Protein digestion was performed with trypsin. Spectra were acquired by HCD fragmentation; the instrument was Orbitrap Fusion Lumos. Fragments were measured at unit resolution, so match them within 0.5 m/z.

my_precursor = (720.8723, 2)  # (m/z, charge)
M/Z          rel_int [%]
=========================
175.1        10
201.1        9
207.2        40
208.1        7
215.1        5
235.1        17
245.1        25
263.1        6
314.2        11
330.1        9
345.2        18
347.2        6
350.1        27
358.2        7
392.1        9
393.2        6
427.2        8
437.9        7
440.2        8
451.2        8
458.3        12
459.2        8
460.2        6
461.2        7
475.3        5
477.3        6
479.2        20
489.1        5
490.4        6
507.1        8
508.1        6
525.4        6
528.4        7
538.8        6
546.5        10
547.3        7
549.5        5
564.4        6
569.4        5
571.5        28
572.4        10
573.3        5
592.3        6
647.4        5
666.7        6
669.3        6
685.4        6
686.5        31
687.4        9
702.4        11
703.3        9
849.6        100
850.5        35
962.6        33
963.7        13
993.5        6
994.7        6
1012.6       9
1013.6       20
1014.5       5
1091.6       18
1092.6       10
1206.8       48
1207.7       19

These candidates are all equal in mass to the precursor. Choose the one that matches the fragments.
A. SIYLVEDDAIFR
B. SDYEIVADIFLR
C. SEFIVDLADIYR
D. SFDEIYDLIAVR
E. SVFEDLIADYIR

D: SFDEIYDLIAVR. Number of matched b and y ions: 4 for A, 2 for B, 4 for C, 14 for D and 2 for E.

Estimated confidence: secure
Explained peaks: 175.1 is y1+ | 345.2 is y3+ | 458.3 is y4+ | 571.5 is y5+ | 686.5 is y6+ | 849.6 is y7+ | 962.6 is y8+ | 1091.6 is y9+ | 546.5 is y9++ | 1206.8 is y10+ | 235.1 is b2+ | 350.1 is b3+ | 479.2 is b4+ | 592.3 is b5+ | 461.2 is b4-H2O+ | 207.2 is a2+ | 451.2 is a4+ | 564.4 is a5+ | 572.4 is y5+ isotope | 687.4 is y6+ isotope | 850.5 is y7+ isotope | 963.7 is y8+ isotope | 1092.6 is y9+ isotope | 1207.7 is y10+ isotope